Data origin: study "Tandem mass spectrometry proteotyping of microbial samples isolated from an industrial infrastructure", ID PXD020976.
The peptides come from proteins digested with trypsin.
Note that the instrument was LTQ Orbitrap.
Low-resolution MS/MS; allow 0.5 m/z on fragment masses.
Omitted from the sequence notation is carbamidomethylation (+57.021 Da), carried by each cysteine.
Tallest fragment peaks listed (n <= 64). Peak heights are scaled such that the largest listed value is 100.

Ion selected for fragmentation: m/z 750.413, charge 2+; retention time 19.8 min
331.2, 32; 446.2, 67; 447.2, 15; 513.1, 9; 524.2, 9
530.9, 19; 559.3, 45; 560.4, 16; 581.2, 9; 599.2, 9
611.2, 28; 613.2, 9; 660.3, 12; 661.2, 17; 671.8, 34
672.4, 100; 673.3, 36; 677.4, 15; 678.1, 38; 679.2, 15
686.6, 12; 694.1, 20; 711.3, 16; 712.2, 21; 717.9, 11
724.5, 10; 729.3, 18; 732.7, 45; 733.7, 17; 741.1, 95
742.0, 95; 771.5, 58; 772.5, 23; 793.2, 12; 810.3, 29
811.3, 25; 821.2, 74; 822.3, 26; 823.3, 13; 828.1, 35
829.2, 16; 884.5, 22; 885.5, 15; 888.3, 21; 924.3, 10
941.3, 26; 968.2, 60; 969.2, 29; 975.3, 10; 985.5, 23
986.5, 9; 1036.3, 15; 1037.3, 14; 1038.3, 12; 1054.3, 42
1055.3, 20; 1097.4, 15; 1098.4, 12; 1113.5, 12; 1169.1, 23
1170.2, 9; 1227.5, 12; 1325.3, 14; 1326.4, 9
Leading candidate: GAGSNQTLVLIDGVR (firm, 99%)
PTMs: none
Bond coverage: 10 of 14
Measured neutral mass: 1498.811 Da
Fragment assignments: 331.2 is y3, 446.2 is y4, 447.2 is y4 M+1, 559.3 is y5, 560.4 is y5 M+1, 599.2 is b7-NH3, 672.4 is y6, 673.3 is y6 M+1, 686.6 is y13++, 711.3 is b8-H2O, 712.2 is b8-NH3, 729.3 is b8, 741.1 is precursor-H2O++, 771.5 is y7, 772.5 is y7 M+1, 810.3 is b9-H2O, 828.1 is b9, 829.2 is b9 M+1, 884.5 is y8, 885.5 is y8 M+1, 924.3 is b10-NH3, 941.3 is b10, 985.5 is y9, 986.5 is y9 M+1, 1054.3 is b11, 1055.3 is b11 M+1, 1113.5 is y10, 1227.5 is y11